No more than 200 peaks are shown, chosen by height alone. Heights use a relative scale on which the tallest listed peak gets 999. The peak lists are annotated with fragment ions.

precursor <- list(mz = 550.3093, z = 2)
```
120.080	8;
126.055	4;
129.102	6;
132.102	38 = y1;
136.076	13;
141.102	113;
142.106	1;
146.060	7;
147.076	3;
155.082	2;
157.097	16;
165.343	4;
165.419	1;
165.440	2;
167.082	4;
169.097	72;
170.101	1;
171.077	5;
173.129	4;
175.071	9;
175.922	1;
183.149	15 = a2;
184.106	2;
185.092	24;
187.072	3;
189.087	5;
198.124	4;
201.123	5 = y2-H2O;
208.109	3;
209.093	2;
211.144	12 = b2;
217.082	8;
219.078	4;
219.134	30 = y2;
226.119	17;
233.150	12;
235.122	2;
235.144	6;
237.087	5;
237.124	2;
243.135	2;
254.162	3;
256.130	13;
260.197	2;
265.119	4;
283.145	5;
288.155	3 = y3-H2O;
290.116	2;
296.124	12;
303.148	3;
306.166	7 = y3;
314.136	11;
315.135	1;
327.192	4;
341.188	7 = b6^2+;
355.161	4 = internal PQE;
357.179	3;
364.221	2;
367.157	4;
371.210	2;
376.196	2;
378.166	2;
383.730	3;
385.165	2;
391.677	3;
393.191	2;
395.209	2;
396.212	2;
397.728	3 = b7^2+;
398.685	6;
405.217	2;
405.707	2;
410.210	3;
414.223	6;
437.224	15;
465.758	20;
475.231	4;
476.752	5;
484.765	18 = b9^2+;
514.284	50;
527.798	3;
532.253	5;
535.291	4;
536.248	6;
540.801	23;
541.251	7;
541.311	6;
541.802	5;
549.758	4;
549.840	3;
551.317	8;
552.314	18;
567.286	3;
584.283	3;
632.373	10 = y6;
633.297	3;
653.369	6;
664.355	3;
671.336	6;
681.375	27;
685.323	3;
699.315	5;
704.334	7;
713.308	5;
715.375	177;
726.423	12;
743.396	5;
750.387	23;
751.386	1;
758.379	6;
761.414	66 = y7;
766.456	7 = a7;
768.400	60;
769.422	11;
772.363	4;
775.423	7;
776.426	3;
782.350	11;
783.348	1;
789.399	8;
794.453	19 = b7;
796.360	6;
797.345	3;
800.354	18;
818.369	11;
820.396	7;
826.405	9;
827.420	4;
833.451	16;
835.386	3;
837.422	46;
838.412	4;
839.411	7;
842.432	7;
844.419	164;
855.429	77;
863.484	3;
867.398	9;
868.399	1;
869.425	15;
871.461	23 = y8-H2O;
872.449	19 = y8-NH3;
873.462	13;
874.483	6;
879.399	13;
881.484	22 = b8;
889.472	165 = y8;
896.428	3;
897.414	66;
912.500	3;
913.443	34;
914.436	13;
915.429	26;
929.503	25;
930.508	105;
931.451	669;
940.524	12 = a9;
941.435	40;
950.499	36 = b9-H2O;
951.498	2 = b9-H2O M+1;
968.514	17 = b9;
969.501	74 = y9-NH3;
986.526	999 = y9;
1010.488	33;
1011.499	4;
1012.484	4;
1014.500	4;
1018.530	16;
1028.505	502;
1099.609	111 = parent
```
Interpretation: IPQERGLSSL (99%)
PTMs: none; Matched intensity: 36%; Backbone bonds with an ion: 8 of 9; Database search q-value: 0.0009; Organism: Homo sapiens; Observed mass: 1098.604 Da; Order taken from the database: R5-G6
Likely also present: APSEYRYTL, 2+, precursor 550.28. Ions: b2 169.097; y2 233.150; b3 256.130; y3 396.212; y4 552.314; b6 704.334; y5 715.375; y6 844.419; b7 867.398; y7 931.451; y8 1028.505

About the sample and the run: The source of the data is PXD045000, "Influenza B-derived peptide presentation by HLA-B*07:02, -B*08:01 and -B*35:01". Sample source (organism): Homo sapiens. Sample conditions: strain: C1R.B*07:02; material: B-lymphoblastoid cells; genotype: transfected with HLA-B*07:02; treatment: uninfected; extract: HLA class I peptides immunopurified with W6/32 antibody; fraction: pool 6. No digest: the peptides were measured without adding a protease. Which instrument? Q Exactive.